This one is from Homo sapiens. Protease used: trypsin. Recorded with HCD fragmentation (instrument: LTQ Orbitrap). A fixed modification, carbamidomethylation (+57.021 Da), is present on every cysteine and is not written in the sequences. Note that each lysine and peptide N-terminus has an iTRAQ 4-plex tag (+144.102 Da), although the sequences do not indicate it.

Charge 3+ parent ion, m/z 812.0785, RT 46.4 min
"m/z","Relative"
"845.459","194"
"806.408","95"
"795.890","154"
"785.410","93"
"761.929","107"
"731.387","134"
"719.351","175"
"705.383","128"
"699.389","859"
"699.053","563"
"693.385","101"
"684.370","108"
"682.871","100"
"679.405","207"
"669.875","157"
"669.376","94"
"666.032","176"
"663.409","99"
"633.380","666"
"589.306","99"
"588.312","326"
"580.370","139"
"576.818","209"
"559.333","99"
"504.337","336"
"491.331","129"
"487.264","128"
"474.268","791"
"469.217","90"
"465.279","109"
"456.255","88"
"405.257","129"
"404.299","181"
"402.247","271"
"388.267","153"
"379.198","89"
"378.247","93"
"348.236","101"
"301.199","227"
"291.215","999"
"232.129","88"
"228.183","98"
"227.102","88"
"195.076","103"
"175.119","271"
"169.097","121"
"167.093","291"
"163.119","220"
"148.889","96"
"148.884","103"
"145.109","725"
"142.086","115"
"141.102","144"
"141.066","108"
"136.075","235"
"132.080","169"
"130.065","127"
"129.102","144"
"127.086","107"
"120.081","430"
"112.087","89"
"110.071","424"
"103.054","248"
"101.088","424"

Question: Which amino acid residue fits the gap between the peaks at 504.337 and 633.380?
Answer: They sit 129.043 apart, and that matches glutamate (E) (residue mass 129.043).

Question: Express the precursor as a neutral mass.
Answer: Neutral mass = 3 × (m/z − 1.00728) = 2433.214 Da.

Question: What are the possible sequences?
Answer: ITDNMFCAGYKPDEGKR (99%)

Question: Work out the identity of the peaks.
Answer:
474.268 b3
145.109 intact tag
633.380 y4
120.081 imm. F
504.337 y3
588.312 b4
175.119 y1
136.075 imm. Y
845.459 y6
719.351 b5
731.387 y5-17
559.333 y7^2+
806.408 precursor-17^3+
669.376 y9^2+
112.087 imm. R-17
456.255 b3-18

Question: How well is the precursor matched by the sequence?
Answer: Using the theoretical m/z of 812.0788, one obtains an error of -0.4 ppm.

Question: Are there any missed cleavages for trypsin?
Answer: Yes, 1; the enzyme did not cut after K16.